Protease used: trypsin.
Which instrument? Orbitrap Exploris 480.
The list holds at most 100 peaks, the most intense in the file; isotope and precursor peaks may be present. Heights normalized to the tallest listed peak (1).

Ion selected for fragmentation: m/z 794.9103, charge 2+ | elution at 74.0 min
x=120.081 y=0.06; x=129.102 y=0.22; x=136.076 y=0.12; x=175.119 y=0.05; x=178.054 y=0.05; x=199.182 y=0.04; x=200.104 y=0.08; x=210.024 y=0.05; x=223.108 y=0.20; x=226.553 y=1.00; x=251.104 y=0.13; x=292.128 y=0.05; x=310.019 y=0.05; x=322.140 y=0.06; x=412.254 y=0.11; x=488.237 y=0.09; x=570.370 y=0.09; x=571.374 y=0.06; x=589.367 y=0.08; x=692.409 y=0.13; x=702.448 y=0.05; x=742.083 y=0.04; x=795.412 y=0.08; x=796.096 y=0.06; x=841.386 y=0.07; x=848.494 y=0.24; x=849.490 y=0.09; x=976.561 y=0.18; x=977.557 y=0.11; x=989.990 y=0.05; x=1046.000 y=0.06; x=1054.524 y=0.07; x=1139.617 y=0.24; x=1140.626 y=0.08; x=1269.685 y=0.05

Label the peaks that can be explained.
175.119 → y1
692.409 → y6
848.494 → y8
976.561 → y9
1139.617 → y10
251.104 → b2
322.140 → b3
223.108 → a2
120.081 → immonium F
136.076 → immonium Y
849.490 → y8 iso1
977.557 → y9 iso1
1140.626 → y10 iso1

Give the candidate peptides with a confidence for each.
1. SYAQYQGVFLASVR - 99%

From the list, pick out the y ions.
y1, y6, y8, y9 and y10.